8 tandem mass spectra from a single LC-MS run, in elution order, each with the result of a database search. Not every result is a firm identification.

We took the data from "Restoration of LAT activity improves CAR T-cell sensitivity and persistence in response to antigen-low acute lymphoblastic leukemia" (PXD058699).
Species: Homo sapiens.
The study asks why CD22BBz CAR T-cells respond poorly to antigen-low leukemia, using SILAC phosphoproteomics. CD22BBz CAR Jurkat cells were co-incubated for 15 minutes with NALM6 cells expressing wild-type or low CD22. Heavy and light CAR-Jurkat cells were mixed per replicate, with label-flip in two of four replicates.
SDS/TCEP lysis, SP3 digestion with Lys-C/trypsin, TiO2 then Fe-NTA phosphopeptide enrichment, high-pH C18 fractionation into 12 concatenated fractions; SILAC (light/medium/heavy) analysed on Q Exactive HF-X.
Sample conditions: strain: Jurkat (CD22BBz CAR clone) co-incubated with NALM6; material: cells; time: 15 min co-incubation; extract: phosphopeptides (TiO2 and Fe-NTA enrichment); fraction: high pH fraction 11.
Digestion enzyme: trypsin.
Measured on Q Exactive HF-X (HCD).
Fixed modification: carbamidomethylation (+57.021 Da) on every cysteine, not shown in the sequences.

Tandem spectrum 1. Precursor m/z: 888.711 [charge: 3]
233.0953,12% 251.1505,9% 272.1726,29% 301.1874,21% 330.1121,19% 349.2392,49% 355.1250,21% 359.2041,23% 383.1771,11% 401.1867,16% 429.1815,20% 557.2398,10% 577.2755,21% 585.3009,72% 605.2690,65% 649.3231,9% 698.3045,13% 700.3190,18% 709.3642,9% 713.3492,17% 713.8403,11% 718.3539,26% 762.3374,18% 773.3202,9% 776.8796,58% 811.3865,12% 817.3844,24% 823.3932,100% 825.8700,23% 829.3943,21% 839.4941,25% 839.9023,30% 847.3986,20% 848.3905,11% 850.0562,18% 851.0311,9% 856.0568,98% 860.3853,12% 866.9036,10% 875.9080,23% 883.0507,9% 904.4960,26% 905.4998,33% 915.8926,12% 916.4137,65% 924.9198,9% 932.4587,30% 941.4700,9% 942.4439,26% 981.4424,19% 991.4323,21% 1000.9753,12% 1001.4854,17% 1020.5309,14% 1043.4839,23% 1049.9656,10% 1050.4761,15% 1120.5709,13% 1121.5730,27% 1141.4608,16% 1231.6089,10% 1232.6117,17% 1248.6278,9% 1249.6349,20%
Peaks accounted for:
mz,ion
272.1726,y2
359.2041,y3
585.3009,y5
1141.4608,y9
825.8700,y13++
355.1250,b3
605.2690,b5
718.3539,b6
847.3986,b7
698.3045,b11++
762.3374,b12++
817.3844,y7-H3PO4
1043.4839,y9-H3PO4
776.8796,y13-H3PO4++
860.3853,y14-H3PO4++
981.4424,y16-H3PO4++
1049.9656,y17-H3PO4++
829.3943,b7-H2O
916.4137,b8-H3PO4
649.3231,b11-H3PO4++
713.3492,b12-H3PO4++
991.4323,b16-H3PO4++
577.2755,a5
856.0568,parent-H3PO4+++
251.1505,int LH
1050.4761,y17-H3PO4++ M+1
Candidate peptides:
  [Gln->pyro-Glu]-QQDLHLES[Phospho]PQRQPEYS[Phospho]PESPR	99%
Calculated mass: 2663.1054 Da
Matched intensity: 50%
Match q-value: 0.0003
Source protein: Coiled-coil domain-containing protein 86 (CCDC86, Q9H6F5)
Measured neutral mass: 2663.111 Da
Residues the ladder does not order: Q1-D3, L4-H5, P9-R11, P13-S16, P17-E18, P20-R21

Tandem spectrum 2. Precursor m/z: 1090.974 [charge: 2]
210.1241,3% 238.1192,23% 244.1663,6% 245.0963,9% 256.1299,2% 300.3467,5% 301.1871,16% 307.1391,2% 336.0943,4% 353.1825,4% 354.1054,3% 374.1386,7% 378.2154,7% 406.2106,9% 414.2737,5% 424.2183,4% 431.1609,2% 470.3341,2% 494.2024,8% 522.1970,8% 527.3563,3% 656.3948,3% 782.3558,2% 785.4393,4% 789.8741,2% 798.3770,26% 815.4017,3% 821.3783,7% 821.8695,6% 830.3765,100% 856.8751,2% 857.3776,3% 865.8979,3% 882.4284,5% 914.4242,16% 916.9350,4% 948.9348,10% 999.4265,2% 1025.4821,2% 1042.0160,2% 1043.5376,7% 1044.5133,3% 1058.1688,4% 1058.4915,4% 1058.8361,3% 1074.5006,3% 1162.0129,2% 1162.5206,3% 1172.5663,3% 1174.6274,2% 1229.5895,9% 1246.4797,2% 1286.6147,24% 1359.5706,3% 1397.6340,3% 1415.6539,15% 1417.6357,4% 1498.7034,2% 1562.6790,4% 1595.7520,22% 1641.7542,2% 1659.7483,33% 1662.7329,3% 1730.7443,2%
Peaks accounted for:
mz,ion
244.1663,y2
301.1871,y3
414.2737,y4
527.3563,y5
656.3948,y6
785.4393,y7
1043.5376,y9
1172.5663,y10
1229.5895,y11
1286.6147,y12
1415.6539,y13
1562.6790,y14
1659.7483,y15
830.3765,y15++
865.8979,y16++
914.4242,y17++
354.1054,b3
522.1970,b5
1397.6340,y13-H2O
1498.7034,y14-CH4SO
1595.7520,y15-CH4SO
1641.7542,y15-H2O
798.3770,y15-CH4SO++
821.3783,y15-H2O++
821.8695,y15-NH3++
856.8751,y16-H2O++
857.3776,y16-NH3++
882.4284,y17-CH4SO++
948.9348,y18-H3PO4++
256.1299,b3-H3PO4
336.0943,b3-H2O
353.1825,b4-H3PO4
424.2183,b5-H3PO4
494.2024,a5
245.0963,int PM[Oxidation]
374.1386,int PM[Oxidation]E
431.1609,int PM[Oxidation]EG
Candidate peptides:
  VSS[Phospho]PAPM[Oxidation]EGGEEEEELLGPK	98%
Calculated mass: 2179.9232 Da
Matched intensity: 78%
Source protein: AT-rich interactive domain-containing protein 1A (ARID1A, O14497)
Measured neutral mass: 2179.933 Da
Residues the ladder does not order: V1-S3, P19-K20

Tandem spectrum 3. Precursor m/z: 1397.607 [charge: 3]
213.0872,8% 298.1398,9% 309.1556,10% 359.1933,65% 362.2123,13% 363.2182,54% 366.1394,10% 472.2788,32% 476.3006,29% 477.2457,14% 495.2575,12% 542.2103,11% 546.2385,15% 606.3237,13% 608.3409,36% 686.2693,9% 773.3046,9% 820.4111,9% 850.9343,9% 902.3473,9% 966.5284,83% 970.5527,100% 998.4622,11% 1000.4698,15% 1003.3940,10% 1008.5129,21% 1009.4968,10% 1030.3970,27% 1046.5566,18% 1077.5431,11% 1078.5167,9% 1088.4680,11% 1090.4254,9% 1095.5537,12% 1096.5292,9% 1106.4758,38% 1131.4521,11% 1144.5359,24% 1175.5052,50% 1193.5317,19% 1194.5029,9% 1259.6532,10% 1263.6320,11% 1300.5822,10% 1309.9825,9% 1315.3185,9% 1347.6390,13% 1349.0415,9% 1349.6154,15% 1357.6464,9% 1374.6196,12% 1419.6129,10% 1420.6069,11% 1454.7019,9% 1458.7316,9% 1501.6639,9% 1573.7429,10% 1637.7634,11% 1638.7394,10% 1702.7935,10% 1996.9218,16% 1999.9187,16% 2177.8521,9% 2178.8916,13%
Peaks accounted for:
mz,ion
359.1933,y3
472.2788,y4
966.5284,y9
1454.7019,y14
998.4622,y19++
546.2385,b5
1106.4758,b11
1193.5317,b12
1419.6129,b14
1077.5431,y10-NH3
606.3237,b7-H3PO4
1008.5129,b11-H3PO4
1088.4680,b11-H2O
1175.5052,b12-H2O
2177.8521,b21-H2O
2178.8916,b21-NH3
298.1398,int PAE
309.1556,int PPN
495.2575,int PPNSV
542.2103,int PAEED
608.3409,int PPNSVL
686.2693,int PESQED
1420.6069,b14 M+1
Candidate peptides:
  APT[Phospho]PVSASSEVSPESQEDSETPAEEDSGSEQPPNSVLPDK	60%
  APTPVS[Phospho]ASSEVSPESQEDSETPAEEDSGSEQPPNSVLPDK	15%
  APTPVSASS[Phospho]EVSPESQEDSETPAEEDSGSEQPPNSVLPDK	5%
Measured neutral mass: 4189.799 Da

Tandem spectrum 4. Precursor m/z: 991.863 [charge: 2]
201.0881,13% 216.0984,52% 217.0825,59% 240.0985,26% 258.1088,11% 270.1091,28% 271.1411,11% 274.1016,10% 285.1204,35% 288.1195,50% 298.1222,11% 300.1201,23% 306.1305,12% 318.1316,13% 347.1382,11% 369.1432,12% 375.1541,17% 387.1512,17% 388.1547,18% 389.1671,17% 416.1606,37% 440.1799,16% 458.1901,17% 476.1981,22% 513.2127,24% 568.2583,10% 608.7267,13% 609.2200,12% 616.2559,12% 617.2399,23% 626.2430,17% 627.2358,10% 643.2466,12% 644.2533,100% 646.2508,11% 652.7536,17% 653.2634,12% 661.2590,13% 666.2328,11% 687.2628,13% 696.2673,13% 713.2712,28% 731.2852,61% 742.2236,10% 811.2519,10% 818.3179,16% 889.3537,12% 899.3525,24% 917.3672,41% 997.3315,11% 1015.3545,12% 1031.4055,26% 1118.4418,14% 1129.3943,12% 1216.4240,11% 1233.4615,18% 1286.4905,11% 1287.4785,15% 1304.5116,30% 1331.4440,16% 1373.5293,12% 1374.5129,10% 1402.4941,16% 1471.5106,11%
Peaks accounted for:
mz,ion
306.1305,y3
216.0984,b3
347.1382,b4
742.2236,b7
1015.3545,b9
1129.3943,b10
1216.4240,b11
1331.4440,b12
1402.4941,b13
288.1195,y3-H2O
375.1541,y4-H2O
476.1981,y5-H2O
416.1606,b5-H3PO4
513.2127,b6-H3PO4
644.2533,b7-H3PO4
731.2852,b8-H3PO4
811.2519,b8-H2O
917.3672,b9-H3PO4
997.3315,b9-H2O
1031.4055,b10-H3PO4
1118.4418,b11-H3PO4
1233.4615,b12-H3PO4
1304.5116,b13-H3PO4
1471.5106,b14-H2O
201.0881,int EA
217.0825,int SE
274.1016,int SDA
300.1201,int TSE-H2O
318.1316,int TSE
389.1671,int TSEA
616.2559,int PMSWN
Candidate peptides:
  SGAMS[Phospho]PMSWNSDASTSEAS	98%
Calculated mass: 1981.7071 Da
Matched intensity: 60%
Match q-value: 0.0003
Source protein: FAS-associated death domain protein (FADD, Q13158)
Measured neutral mass: 1981.711 Da
Residues the ladder does not order: S1-A3, S5-M7, S8-W9, S14-S16, E17-S19

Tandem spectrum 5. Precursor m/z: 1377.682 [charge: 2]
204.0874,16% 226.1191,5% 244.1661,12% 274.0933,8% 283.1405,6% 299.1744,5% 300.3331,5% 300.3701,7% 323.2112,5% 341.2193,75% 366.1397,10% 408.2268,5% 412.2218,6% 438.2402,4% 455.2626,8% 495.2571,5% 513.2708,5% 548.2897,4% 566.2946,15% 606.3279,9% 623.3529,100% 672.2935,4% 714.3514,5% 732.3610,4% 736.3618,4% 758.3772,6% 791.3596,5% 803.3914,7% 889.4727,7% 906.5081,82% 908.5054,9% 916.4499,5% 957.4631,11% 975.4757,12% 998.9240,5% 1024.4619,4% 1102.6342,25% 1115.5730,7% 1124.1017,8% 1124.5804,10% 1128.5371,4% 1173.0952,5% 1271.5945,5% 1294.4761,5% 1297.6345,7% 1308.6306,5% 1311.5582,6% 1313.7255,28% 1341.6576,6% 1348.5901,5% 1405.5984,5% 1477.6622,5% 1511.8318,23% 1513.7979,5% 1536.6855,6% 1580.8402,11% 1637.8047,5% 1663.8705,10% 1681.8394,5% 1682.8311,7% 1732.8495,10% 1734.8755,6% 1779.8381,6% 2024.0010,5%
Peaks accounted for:
mz,ion
244.1661,y2
341.2193,y3
455.2626,y4
623.3529,y6
906.5081,y9
1102.6342,y11
1313.7255,y13
1511.8318,y15
732.3610,b7
803.3914,b8
975.4757,b10
323.2112,y3-H2O
438.2402,y4-NH3
606.3279,y6-NH3
889.4727,y9-NH3
1580.8402,y16-H3PO4
1173.0952,y24-H2O++
714.3514,b7-H2O
957.4631,b10-H2O
283.1405,int PAN
408.2268,int PNPV
412.2218,int PATAA
513.2708,int PATAAT
566.2946,int PSVPAN
Candidate peptides:
  YDIPATAATATS[Phospho]PTPNPVPSVPANPPK	85%
Calculated mass: 2753.3313 Da
Matched intensity: 65%
Source protein: Host cell factor 1 (HCFC1, P51610)
Measured neutral mass: 2753.349 Da
Residues the ladder does not order: Y1-A7, T9-A10, T11-S12, P13-T14, P15-N16, P17-V18, P19-V21, P22-A23, P26-K27

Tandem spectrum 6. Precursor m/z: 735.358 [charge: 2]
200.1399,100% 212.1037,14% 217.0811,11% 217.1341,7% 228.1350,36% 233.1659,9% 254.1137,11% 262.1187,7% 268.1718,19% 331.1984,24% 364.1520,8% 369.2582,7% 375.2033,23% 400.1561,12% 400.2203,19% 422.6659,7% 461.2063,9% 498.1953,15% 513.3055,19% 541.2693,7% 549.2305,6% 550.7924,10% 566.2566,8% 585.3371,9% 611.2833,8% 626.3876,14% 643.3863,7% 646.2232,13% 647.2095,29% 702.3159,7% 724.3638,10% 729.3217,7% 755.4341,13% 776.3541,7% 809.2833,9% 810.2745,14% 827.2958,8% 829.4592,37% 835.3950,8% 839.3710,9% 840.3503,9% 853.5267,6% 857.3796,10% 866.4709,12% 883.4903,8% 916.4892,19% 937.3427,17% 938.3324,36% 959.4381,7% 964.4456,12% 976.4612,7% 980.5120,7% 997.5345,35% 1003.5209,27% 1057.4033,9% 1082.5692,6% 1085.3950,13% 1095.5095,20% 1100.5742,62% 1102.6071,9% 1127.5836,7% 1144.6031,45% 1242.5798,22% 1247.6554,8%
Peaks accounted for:
mz,ion
331.1984,y3
498.1953,y4
611.2833,y5
724.3638,y6
1095.5095,y9
1242.5798,y10
228.1350,b2
375.2033,b3
400.2203,y4-H3PO4
513.3055,y5-H3PO4
626.3876,y6-H3PO4
755.4341,y7-H3PO4
835.3950,y7-H2O
883.4903,y8-H3PO4
964.4456,y8-NH3
997.5345,y9-H3PO4
1144.6031,y10-H3PO4
729.3217,b6-NH3
200.1399,a2
262.1187,int FN
Candidate peptides:
  NLFNQELLS[Phospho]PSK	95%
Calculated mass: 1468.6963 Da
Matched intensity: 44%
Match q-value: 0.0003
Source protein: Treslin (TICRR, Q7Z2Z1)
Measured neutral mass: 1468.701 Da
Residues the ladder does not order: N1-L2, N4-E6, P10-K12

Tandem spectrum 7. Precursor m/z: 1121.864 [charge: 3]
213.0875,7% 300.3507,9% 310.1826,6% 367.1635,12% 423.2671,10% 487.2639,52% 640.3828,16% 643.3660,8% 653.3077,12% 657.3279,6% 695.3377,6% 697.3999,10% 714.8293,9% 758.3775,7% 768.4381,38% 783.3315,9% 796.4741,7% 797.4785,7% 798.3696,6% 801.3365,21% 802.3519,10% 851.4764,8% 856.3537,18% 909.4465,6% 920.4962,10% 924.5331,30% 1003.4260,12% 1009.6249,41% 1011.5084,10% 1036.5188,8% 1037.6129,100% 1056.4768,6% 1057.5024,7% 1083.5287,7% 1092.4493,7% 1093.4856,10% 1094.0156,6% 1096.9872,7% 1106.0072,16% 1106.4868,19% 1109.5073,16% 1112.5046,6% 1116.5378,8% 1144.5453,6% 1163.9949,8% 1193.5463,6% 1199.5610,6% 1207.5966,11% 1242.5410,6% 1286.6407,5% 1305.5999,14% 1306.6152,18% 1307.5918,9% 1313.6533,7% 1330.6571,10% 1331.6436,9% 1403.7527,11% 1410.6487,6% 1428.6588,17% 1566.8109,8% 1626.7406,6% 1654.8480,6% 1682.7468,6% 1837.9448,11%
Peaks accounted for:
mz,ion
487.2639,y5
856.3537,y8
1003.4260,y9
1428.6588,y14
714.8293,y14++
1163.9949,y22++
640.3828,b6
697.3999,b7
796.4741,b8
924.5331,b9
1037.6129,b10
1403.7527,b14
1566.8109,b15
758.3775,y8-H3PO4
1199.5610,y11-H2O
1330.6571,y14-H3PO4
1410.6487,y14-H2O
1837.9448,b18-H3PO4
1009.6249,a10
367.1635,int PPGD
797.4785,b8 M+1
Candidate peptides:
  RVVLGDGVQLPPGDYSTT[Phospho]PGGTLFSTT[Phospho]PGGTR	35%
  RVVLGDGVQLPPGDYS[Phospho]TTPGGTLFSTT[Phospho]PGGTR	15%
  RVVLGDGVQLPPGDYSTT[Phospho]PGGTLFS[Phospho]TTPGGTR	10%
  RVVLGDGVQLPPGDYSTT[Phospho]PGGTLFST[Phospho]TPGGTR	5%
Measured neutral mass: 3362.570 Da

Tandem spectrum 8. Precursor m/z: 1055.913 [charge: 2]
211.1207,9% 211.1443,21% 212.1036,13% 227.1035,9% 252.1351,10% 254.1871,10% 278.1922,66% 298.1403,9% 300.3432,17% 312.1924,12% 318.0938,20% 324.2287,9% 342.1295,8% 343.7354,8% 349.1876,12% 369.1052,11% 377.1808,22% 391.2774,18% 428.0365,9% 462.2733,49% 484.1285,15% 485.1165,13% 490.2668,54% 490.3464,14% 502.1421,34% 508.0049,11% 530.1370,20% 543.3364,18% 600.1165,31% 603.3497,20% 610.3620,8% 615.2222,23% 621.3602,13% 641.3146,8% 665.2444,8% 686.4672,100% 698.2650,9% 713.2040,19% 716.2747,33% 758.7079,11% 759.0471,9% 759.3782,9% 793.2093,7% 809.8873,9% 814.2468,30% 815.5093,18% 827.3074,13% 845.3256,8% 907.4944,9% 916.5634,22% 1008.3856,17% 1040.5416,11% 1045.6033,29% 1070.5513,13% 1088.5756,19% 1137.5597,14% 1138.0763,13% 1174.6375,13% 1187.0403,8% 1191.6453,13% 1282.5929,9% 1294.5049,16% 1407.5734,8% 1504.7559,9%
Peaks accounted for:
mz,ion
227.1035,b2
298.1403,b3
621.3602,b6
907.4944,b9
1070.5513,b10
318.0938,y3-H3PO4
600.1165,y5-H3PO4
713.2040,y6-H3PO4
814.2468,y7-H3PO4
377.1808,b4-H2O
490.2668,b5-H2O
603.3497,b6-H2O
324.2287,int PLL
Candidate peptides:
  EPAPLLSAQYETLS[Phospho]DS[Phospho]DD	90%
  EPAPLLSAQYET[Phospho]LSDS[Phospho]DD	5%
Calculated mass: 2109.8069 Da
Matched intensity: 23%
Source protein: Nuclear receptor corepressor 1 (NCOR1, O75376)
Measured neutral mass: 2109.811 Da
Residues the ladder does not order: E1-P2, P4-L6, S7-Q9, E11-D18